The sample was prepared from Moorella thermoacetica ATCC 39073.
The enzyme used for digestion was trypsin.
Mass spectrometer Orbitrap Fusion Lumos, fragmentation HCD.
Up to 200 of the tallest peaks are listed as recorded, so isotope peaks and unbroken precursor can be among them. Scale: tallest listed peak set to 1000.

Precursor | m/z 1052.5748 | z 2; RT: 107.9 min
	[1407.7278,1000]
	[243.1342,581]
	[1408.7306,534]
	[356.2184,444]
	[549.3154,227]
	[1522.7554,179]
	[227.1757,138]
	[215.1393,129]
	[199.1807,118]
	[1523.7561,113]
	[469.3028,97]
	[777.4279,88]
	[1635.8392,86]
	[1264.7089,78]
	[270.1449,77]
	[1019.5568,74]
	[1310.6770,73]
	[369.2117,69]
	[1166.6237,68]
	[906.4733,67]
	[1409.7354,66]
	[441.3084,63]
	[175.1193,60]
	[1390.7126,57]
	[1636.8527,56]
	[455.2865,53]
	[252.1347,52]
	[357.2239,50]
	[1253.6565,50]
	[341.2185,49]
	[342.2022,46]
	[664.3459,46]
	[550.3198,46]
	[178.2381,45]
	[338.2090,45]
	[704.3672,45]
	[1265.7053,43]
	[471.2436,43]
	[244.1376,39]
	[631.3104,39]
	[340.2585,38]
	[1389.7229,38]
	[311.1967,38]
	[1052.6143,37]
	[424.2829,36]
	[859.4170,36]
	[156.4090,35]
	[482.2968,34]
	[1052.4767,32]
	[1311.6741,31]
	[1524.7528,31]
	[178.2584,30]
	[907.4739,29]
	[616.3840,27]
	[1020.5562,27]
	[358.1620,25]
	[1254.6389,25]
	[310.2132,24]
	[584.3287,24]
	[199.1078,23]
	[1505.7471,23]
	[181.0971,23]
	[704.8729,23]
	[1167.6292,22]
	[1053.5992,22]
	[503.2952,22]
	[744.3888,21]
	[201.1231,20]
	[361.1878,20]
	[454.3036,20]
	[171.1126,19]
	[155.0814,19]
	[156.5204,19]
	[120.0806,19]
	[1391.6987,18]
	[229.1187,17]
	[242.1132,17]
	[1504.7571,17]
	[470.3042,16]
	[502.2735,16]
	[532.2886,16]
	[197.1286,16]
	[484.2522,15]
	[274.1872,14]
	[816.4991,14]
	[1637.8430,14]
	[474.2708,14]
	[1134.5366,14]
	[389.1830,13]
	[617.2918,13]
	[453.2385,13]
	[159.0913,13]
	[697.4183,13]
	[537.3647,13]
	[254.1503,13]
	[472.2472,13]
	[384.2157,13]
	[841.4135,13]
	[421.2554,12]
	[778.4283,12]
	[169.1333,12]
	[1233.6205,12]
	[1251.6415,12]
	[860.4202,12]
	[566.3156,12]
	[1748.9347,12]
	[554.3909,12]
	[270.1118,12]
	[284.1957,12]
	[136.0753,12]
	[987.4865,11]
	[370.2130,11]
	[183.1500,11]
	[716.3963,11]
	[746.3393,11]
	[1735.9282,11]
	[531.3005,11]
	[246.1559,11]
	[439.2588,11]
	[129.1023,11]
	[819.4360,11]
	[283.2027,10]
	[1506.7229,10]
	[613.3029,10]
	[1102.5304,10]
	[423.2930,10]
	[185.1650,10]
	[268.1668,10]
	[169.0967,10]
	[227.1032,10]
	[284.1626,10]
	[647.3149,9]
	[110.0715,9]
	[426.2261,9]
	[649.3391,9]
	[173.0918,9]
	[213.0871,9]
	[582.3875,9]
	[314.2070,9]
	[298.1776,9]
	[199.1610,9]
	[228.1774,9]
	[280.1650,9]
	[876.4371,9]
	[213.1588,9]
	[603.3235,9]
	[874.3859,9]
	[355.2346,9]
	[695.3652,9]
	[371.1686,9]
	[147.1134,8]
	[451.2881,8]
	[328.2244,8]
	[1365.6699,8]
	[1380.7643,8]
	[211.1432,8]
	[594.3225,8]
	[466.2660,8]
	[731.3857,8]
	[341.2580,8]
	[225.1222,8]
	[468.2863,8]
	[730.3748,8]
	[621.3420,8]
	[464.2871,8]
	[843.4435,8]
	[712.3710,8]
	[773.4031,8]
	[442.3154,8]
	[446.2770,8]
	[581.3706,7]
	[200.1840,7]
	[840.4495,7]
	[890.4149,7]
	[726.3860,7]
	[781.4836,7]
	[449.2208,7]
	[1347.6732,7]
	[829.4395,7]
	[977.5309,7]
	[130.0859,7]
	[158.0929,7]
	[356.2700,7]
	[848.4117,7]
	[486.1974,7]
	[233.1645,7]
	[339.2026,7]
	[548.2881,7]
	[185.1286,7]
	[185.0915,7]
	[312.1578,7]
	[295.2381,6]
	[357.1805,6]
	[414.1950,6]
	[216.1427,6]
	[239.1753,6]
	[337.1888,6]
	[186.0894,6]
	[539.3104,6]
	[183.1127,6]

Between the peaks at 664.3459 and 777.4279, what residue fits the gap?
The separation is 113.0820, consistent with leucine or isoleucine (L/I) at residue mass 113.0841.

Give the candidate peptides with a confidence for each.
LELLLDPGSFLELDQFVR - near certain, 99%

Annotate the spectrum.
175.1193 is y1 | 274.1872 is y2 | 421.2554 is y3 | 549.3154 is y4 | 664.3459 is y5 | 777.4279 is y6 | 906.4733 is y7 | 1019.5568 is y8 | 1166.6237 is y9 | 1253.6565 is y10 | 1310.6770 is y11 | 1407.7278 is y12 | 704.3672 is y12^2 | 1522.7554 is y13 | 1635.8392 is y14 | 1748.9347 is y15 | 243.1342 is b2 | 356.2184 is b3 | 469.3028 is b4 | 582.3875 is b5 | 697.4183 is b6 | 158.0929 is y1-NH3 | 532.2886 is y4-NH3 | 647.3149 is y5-NH3 | 1389.7229 is y12-H2O | 1390.7126 is y12-NH3 | 695.3652 is y12-H2O^2 | 1504.7571 is y13-H2O | 225.1222 is b2-H2O | 338.2090 is b3-H2O | 451.2881 is b4-H2O | 215.1393 is a2 | 328.2244 is a3 | 441.3084 is a4 | 554.3909 is a5 | 155.0814 is internal PG | 185.0915 is internal DP-CO | 199.1807 is internal LL-CO | 201.1231 is internal LD-CO | 213.0871 is internal DP | 227.1757 is internal LL | 229.1187 is internal LD | 242.1132 is internal PGS | 340.2585 is internal LLL | 342.2022 is internal LLD | 357.1805 is internal LDQ | 358.1620 is internal ELD | 389.1830 is internal PGSF | 439.2588 is internal LLDP | 455.2865 is internal LLLD | 471.2436 is internal LELD | 631.3104 is internal PGSFLE | 120.0806 is F immonium | 200.1840 is internal LL-CO 13C | 216.1427 is a2 13C | 228.1774 is internal LL 13C | 244.1376 is b2 13C | 357.2239 is b3 13C | 442.3154 is a4 13C | 470.3042 is b4 13C | 472.2472 is internal LELD 13C | 550.3198 is y4 13C | 704.8729 is y12^2 13C | 778.4283 is y6 13C | 907.4739 is y7 13C | 1020.5562 is y8 13C | 1167.6292 is y9 13C | 1311.6741 is y11 13C | 1408.7306 is y12 13C | 1409.7354 is y12 13C2 | 1523.7561 is y13 13C | 1524.7528 is y13 13C2 | 1636.8527 is y14 13C | 1637.8430 is y14 13C2

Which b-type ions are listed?
b2, b3, b4, b5 and b6.

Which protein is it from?
Propionyl-CoA carboxylase carboxyltransferase subunit (Moth_1156, Q2RJB9), residues 42 to 59 (shared; other genes: 2).

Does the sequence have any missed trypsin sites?
None were missed.

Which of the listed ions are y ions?
y1, y2, y3, y4, y5, y6, y7, y8, y9, y10, y11, y12, y13, y14 and y15.